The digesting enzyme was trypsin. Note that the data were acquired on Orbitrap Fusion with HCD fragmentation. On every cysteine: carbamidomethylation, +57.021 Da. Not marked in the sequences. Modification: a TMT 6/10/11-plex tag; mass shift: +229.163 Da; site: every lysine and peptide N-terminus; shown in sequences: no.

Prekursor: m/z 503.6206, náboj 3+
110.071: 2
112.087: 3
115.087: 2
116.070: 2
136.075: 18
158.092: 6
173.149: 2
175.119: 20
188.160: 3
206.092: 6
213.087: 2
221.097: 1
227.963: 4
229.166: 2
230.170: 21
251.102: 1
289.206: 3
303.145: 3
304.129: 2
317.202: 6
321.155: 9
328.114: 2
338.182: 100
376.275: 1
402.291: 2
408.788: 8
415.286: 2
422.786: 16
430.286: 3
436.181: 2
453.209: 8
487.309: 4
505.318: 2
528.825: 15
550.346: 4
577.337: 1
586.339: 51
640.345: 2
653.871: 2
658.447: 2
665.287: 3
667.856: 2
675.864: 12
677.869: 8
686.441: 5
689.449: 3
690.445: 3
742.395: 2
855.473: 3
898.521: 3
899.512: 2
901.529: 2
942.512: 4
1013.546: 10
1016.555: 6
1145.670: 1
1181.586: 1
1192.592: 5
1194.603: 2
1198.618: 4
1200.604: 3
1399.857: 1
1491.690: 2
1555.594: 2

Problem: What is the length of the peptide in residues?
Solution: Residues: 9.

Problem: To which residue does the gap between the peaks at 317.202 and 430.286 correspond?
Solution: The residue mass of leucine or isoleucine (L/I) is 113.084, which matches the gap of 113.084.

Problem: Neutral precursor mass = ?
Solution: With 1.00728 as the proton mass, (m/z − 1.00728) × 3 = 1507.840 Da.

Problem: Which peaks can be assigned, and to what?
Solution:
  175.119 y1
  338.182 y2
  453.209 y3
  665.287 y5
  317.202 b1
  430.286 b2
  487.309 b3
  422.786 b4++
  528.825 b6++
  586.339 b7++
  158.092 y1-NH3
  321.155 y2-NH3
  436.181 y3-NH3
  577.337 b7-H2O++
  289.206 a1
  402.291 a2
  213.087 internal-PD
  328.114 internal-PDD
  415.286 internal-GK
  112.087 Imm-R-NH3
  136.075 Imm-Y
  230.170 whole tag

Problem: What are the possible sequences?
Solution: SLGKPDDYR (very strong)